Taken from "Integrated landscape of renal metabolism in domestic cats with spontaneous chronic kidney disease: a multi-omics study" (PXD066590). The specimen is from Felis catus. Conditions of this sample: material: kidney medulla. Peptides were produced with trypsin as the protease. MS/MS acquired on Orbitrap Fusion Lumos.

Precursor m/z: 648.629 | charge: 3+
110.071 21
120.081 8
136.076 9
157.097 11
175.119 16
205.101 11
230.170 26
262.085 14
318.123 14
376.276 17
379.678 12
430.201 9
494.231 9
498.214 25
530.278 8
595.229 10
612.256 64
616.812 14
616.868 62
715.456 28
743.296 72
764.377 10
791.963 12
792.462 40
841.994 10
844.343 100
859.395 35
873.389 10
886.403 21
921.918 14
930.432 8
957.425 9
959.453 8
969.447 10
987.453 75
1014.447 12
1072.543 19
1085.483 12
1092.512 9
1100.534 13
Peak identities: 175.12 y(1) +R, 498.21 y(3) +YC(+57.02), 612.26 y(4) +N, 743.30 y(5) +M, 844.34 y(6) +T, 957.43 y(7) +L, 1014.45 y(8) +G, 1085.48 y(9) +A, 873.39 y(14)^2+, 921.92 y(15)^2+ +P, 859.40 b(7), 430.20 b(7)^2+, 930.43 b(8) +A, 987.45 b(9) +G, 494.23 b(9)^2+, 1100.53 b(10) +L, 318.12 y(2)-NH3, 595.23 y(4)-NH3, 969.45 b(9)-H2O, 959.45 a(9), 1072.54 a(10), 136.08 Imm-Y
Proposed peptide: TPERYPDAGLTMNYC(+57.02)R
Conf.: secure, 99%
Modified residues: carbamidomethylation on C15
Bond coverage: 10 of 15
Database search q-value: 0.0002
Protein match: Plasminogen (PLG, A0ABI7ZLQ3)
Position in protein: 414-429
Species: Felis catus
Observed mass: 1942.865 Da
Stretches of unproven order: E3-D7, Y14-C15